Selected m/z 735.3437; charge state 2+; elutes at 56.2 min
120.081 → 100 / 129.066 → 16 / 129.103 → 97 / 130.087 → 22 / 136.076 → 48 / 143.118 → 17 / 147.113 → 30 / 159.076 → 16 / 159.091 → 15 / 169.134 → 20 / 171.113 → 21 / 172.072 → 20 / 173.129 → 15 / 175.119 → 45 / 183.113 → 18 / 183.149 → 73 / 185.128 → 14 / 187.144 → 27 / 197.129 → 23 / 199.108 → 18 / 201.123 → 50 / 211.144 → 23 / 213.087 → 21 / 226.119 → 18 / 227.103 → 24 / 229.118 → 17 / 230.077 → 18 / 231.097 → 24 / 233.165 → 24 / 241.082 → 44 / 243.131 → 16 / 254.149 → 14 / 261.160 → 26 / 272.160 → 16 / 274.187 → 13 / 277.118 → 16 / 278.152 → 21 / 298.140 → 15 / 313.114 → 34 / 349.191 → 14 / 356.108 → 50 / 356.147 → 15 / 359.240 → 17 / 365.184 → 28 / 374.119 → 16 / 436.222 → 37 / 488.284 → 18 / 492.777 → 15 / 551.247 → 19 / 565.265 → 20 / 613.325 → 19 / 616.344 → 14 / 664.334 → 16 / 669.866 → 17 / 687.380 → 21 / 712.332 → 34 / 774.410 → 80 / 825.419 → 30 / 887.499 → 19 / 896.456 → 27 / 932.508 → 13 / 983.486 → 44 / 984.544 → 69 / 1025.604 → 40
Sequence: EEDLSALFEASMK
Confidence in the match: 0.99
PTMs: none
Calculated mass: 1468.6756 Da
Precursor mass error: -1.8 ppm
Cleavages seen: 10 of 12
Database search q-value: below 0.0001
From protein: Hydroxyacid-oxoacid transhydrogenase, mitochondrial (Adhfe1, Q8R0N6)
Species: Mus musculus
Precursor neutral mass: 1468.673 Da
Order not fixed by the main ion series: E1-D3
Interpreted peaks: imm(F) = 120.081 | y1-H2O = 129.103 | y1-NH3 = 130.087 | y1 = 147.113 | a2 = 231.097 | b2-H2O = 241.082 | int LSA-H2O = 254.149 | int LSA = 272.160 | y2 = 278.152 | b3-H2O = 356.108 | y3 = 365.184 | b3 = 374.119 | y4 = 436.222 | y5 = 565.265 | y6 = 712.332 | y7 = 825.419 | y8 = 896.456 | y9 = 983.486

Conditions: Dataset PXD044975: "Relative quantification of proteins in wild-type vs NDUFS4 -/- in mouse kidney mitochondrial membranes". Source organism: Mus musculus. Sample conditions: material: kidney mitochondrial membranes; genotype: wild type; health: healthy; time: age 4-5 weeks. The protease here was trypsin. Fragmentation by HCD; spectra measured on Q Exactive HF.